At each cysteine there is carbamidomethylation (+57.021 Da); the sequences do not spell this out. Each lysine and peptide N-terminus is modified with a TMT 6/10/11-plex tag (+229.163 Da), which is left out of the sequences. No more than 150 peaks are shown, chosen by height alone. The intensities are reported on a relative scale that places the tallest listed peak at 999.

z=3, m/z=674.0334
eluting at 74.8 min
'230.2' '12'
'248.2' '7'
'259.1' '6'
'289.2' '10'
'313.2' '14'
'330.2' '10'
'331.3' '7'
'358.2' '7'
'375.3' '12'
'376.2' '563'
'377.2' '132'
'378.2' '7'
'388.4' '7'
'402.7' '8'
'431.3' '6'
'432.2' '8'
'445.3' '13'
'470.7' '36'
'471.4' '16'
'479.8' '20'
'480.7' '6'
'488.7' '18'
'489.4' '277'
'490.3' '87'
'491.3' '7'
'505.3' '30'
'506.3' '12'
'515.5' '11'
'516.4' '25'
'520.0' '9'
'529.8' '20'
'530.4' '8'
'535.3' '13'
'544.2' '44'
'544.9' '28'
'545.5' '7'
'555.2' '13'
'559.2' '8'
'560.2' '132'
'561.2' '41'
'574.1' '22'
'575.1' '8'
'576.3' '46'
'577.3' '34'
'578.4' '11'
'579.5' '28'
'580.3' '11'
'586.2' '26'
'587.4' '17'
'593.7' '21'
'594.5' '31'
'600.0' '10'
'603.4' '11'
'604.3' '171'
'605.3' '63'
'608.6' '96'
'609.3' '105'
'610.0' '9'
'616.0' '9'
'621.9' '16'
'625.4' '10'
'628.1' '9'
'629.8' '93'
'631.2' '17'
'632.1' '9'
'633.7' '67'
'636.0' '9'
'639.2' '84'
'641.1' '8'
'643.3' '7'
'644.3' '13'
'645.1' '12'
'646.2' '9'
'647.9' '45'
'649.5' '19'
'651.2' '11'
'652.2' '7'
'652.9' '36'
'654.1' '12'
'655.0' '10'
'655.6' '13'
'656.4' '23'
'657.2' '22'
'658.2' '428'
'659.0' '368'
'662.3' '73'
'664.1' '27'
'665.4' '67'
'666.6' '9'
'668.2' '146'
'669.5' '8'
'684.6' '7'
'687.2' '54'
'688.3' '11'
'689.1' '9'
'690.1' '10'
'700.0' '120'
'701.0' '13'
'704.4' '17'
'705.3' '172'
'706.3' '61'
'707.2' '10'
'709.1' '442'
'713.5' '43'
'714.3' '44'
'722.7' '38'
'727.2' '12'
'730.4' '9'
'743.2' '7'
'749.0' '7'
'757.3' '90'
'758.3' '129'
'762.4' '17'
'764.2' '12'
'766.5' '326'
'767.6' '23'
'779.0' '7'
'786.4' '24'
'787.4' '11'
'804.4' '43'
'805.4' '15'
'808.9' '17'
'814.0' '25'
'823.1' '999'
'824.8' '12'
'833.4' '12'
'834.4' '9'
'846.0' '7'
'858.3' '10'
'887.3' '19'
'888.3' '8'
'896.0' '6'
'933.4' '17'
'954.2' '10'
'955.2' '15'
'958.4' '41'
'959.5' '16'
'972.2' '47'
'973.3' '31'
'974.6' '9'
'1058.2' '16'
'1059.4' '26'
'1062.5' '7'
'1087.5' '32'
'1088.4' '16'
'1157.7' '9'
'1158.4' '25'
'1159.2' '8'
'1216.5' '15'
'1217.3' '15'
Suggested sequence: TTQPETAEEVTDLK
Probability: 0.99
Runners-up: none found
Molecular formula: C81[13C]8H148N18[15N]2O32
Theoretical neutral mass: 2019.0778 Da
Precursor error: +0.3 ppm
Explained intensity: 64%
Cleavages seen: 8 of 13
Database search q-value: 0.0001
From protein: Shootin-1 (Shtn1, Q8K2Q9)
Observed mass: 2019.078 Da
Assignments:
376.2 y1
377.2 y1+i
470.7 b7-H2O^2
479.8 b7^2
489.4 y2
490.3 y2+i
544.2 b8^2
560.2 b3
561.2 b3+i
604.3 y3
605.3 y3+i
608.6 b9^2
658.2 b10^2
668.2 prec-H2O^3
700.0 b11-H2O^2
705.3 y4
706.3 y4+i
709.1 b11^2
757.3 b12-H2O^2
758.3 a5 or b12-NH3^2
766.5 b12^2
804.4 y5
805.4 y5+i
823.1 b13^2
958.4 b7
959.5 b7+i
1087.5 b8
1088.4 b8+i

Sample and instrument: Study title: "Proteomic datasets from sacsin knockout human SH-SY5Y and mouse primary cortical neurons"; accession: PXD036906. The sample originates from Mus musculus. Enzyme used for proteolysis: trypsin. Fragmentation was done with CID. Low-resolution MS/MS; allow 0.5 m/z on fragment masses.